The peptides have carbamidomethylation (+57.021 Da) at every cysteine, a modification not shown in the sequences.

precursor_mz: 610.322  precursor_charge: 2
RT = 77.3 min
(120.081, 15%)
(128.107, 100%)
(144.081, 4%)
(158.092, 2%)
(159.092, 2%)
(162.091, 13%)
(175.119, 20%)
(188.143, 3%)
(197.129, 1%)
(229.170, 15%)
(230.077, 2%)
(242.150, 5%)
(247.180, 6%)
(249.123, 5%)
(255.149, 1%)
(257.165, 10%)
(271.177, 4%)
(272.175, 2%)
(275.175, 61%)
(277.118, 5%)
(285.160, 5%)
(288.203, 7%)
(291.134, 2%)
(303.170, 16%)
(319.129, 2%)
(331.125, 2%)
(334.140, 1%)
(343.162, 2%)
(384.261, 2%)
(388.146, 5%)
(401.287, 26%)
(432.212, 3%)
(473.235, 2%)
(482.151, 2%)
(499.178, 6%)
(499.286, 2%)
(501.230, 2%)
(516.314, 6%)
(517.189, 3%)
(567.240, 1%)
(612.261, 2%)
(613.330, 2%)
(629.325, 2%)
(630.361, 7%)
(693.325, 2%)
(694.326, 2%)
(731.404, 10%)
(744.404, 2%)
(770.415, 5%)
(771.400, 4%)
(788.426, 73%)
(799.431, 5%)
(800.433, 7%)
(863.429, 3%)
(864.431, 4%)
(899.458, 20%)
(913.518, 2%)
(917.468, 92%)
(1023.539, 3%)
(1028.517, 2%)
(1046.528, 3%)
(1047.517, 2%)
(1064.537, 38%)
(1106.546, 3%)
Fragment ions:
y1 175.12
y2 288.20
y3 401.29
y4 516.31
y5 630.36
y6 731.40
y7 788.43
y8 917.47
y9 1064.54
b2 303.17
b3 432.21
y1-NH3 158.09
y2-NH3 271.18
y3-NH3 384.26
y4-NH3 499.29
y5-NH3 613.33
y7-H2O 770.42
y7-NH3 771.40
y8-H2O 899.46
y9-H2O 1046.53
y9-NH3 1047.52
b2-H2O 285.16
a1 128.11
a2 275.18
int ND 230.08
int FE-CO 249.12
int FE 277.12
int TND 331.13
int FEG 334.14
int NDI 343.16
int GTND 388.15
F immonium 120.08
Peptide: (+42.01)-IFEGTNDILR
Est. probability: 99%
Alternative assignments: -
PTMs: acetylation on the N-terminus
Chemical formula: C54H86N14O18
Calculated monoisotopic mass: 1218.6245 Da
Bonds covered: 9 of 9
Source protein: Very long-chain specific acyl-CoA dehydrogenase, mitochondrial (ACADVL, P49748)
Location: 460-469
Protein's organism: Homo sapiens
Measured neutral mass: 1218.629 Da

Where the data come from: The sample was obtained from Homo sapiens. The sample was digested using trypsin. Fragmentation mode: HCD.